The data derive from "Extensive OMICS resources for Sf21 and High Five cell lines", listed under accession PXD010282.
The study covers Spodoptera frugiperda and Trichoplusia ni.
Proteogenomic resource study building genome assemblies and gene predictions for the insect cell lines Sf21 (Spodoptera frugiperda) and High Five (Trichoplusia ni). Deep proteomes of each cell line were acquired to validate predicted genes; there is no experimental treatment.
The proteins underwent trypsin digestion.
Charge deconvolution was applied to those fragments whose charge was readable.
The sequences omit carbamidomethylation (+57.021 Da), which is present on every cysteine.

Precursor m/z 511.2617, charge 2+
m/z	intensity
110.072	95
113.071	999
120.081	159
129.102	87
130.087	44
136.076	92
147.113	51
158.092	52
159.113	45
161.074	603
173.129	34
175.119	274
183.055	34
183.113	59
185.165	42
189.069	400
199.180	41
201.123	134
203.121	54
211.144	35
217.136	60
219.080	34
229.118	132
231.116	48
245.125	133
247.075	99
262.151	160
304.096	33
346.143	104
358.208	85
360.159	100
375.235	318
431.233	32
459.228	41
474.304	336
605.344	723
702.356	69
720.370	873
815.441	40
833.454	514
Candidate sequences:
1. GMLDMVISR 99%
PTMs: none
Theoretical neutral mass: 1020.5096 Da
Mass error: -0.8 ppm
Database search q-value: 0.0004
Fragment ions:
158.09	y1-NH3
161.07	a2
173.13	int IS-CO
175.12	y1
183.11	int IS-H2O
189.07	b2
201.12	int IS
203.12	int MV-CO
219.08	int DM-CO
229.12	int LD
231.12	int MV
245.13	y2-NH3
247.08	int DM
262.15	y2
346.14	int DMV
358.21	y3-NH3
360.16	int MLD
375.24	y3
431.23	int MVIS
459.23	int LDMV
474.30	y4
605.34	y5
702.36	y6-H2O
720.37	y6
815.44	y7-H2O
833.45	y7